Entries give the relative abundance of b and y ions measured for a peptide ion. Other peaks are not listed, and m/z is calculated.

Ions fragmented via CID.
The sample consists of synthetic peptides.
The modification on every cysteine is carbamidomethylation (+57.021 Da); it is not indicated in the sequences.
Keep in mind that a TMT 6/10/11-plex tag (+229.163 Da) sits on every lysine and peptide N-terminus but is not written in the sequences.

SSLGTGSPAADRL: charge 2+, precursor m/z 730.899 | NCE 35
(288.203 51) = y2
(317.202 6) = b1
(365.198 1) = y7++
(403.230 28) = y3
(404.234 18) = b2
(444.233 5) = y9++
(472.743 2) = y10++
(474.267 9) = y4
(517.318 21) = b3
(529.285 17) = y11++
(545.304 7) = y5
(572.801 12) = y12++
(574.340 22) = b4
(642.357 36) = y6
(665.352 100) = b12++
(675.387 64) = b5
(786.410 14) = y8
(819.441 51) = b7
(887.458 8) = y9
(916.494 3) = b8
(944.480 25) = y10
(987.531 30) = b9
(1057.564 13) = y11
(1058.568 57) = b10
(1144.596 17) = y12
(1173.595 68) = b11

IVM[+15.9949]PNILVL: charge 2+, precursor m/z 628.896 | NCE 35
(231.170 33) = y2
(344.254 17) = y3
(457.338 100) = y4
(589.358 17) = b3
(668.434 17) = y6
(913.538 67) = b6
(914.538 33) = y8
(1026.622 83) = b7

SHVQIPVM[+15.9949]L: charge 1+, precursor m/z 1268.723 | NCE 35
(454.261 5) = b2
(475.258 1) = y4
(553.330 12) = b3
(681.388 45) = b4
(794.472 100) = b5
(891.525 1) = b6
(952.528 3) = y8
(990.593 9) = b7
(1137.629 12) = b8

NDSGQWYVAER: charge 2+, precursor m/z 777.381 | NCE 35
(304.162 1) = y2
(344.213 14) = b1
(375.199 7) = y3
(459.240 84) = b2
(474.267 7) = y4
(546.272 9) = b3
(603.294 8) = b4
(605.778 1) = y10++
(637.330 13) = y5
(731.352 35) = b5
(823.410 11) = y6
(917.431 35) = b6
(951.468 7) = y7
(1008.490 17) = y8
(1080.495 32) = b7
(1095.522 100) = y9
(1179.563 28) = b8
(1210.549 18) = y10
(1250.600 12) = b9
(1379.643 28) = b10

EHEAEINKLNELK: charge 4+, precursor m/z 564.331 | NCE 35
(248.639 4) = b2++
(313.161 15) = b3++
(348.679 21) = b4++
(359.213 3) = b1
(366.726 2) = y4++
(376.276 28) = y1
(413.201 51) = b5++
(439.615 2) = y7+++
(469.743 22) = b6++
(470.598 100) = b8+++
(477.310 6) = y8+++
(489.360 25) = y2
(496.272 12) = b2
(508.293 36) = b9+++
(520.324 3) = y9+++
(526.764 17) = b7++
(544.003 7) = y10+++
(546.307 26) = b10+++
(587.017 2) = y11+++
(589.321 70) = b11+++
(601.897 11) = y6++
(618.402 16) = y3
(625.314 5) = b3
(627.016 13) = b12+++
(658.919 45) = y7++
(696.351 5) = b4
(705.393 10) = b8++
(715.461 21) = y8++
(732.445 23) = y4
(761.935 12) = b9++
(779.982 20) = y9++
(815.501 10) = y10++
(818.957 4) = b10++
(825.394 7) = b5
(845.529 7) = y5
(883.478 5) = b11++
(938.478 2) = b6

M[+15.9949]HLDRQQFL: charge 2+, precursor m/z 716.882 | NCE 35
(279.170 2) = y2
(377.206 7) = b1
(449.742 9) = b5++
(513.771 4) = b6++
(514.265 9) = b2
(528.783 6) = y8++
(535.287 2) = y4
(577.801 24) = b7++
(627.349 8) = b3
(651.335 59) = b8++
(691.389 100) = y5
(742.376 43) = b4
(806.416 14) = y6
(898.477 6) = b5
(919.500 11) = y7
(1026.535 3) = b6
(1056.558 25) = y8
(1154.594 2) = b7

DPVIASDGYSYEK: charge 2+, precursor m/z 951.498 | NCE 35
(345.197 48) = b1
(376.276 17) = y1
(442.250 5) = b2
(505.318 10) = y2
(541.318 26) = b3
(654.402 38) = b4
(668.382 12) = y3
(725.440 24) = b5
(755.414 22) = y4
(779.404 6) = y12++
(812.472 8) = b6
(927.498 78) = b7
(975.498 100) = y6
(984.520 5) = b8
(1090.525 14) = y7
(1147.583 9) = b9
(1177.557 36) = y8
(1234.615 5) = b10
(1248.595 54) = y9
(1361.679 22) = y10
(1397.679 3) = b11
(1460.747 2) = y11
(1526.721 12) = b12
(1557.800 74) = y12

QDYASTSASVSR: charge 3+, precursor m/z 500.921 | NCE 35
(175.119 29) = y1
(262.151 19) = y2
(303.664 14) = y6++
(361.219 24) = y3
(433.222 5) = y9++
(448.251 100) = y4
(473.256 38) = b2
(519.289 67) = y5
(606.321 95) = y6
(707.368 71) = y7
(794.400 52) = y8
(865.437 10) = y9

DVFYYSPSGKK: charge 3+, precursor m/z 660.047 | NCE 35
(345.197 58) = b1
(367.270 4) = y2++
(376.276 23) = y1
(395.781 15) = y3++
(439.297 6) = y4++
(444.266 38) = b2
(487.824 97) = y5++
(531.340 49) = y6++
(591.334 52) = b3
(612.871 39) = y7++
(694.403 60) = y8++
(733.534 4) = y2
(754.397 58) = b4
(767.937 100) = y9++
(790.555 11) = y3
(801.932 16) = b10++
(817.471 86) = y10++
(877.587 13) = y4
(917.461 39) = b5
(974.640 44) = y5
(1004.493 39) = b6
(1061.672 19) = y6
(1188.578 3) = b8
(1224.735 8) = y7
(1245.599 1) = b9
(1387.799 2) = y8

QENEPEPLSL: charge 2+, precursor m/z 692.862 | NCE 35
(219.134 5) = y2
(429.271 52) = y4
(487.271 3) = b2
(601.314 4) = b3
(655.366 27) = y6
(730.357 38) = b4
(784.409 1) = y7
(898.452 1) = y8
(956.452 100) = b6
(1166.589 22) = b8

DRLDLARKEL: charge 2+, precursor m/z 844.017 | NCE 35
(345.197 5) = b1
(479.816 2) = y6++
(501.298 5) = b2
(593.871 1) = y8++
(614.382 3) = b3
(618.402 10) = y3
(671.922 96) = y9++
(713.948 10) = b8++
(729.409 76) = b4
(774.503 3) = y4
(778.470 54) = b9++
(845.541 6) = y5
(913.530 2) = b6
(958.625 100) = y6
(1069.632 4) = b7
(1073.652 6) = y7
(1186.736 5) = y8
(1342.837 4) = y9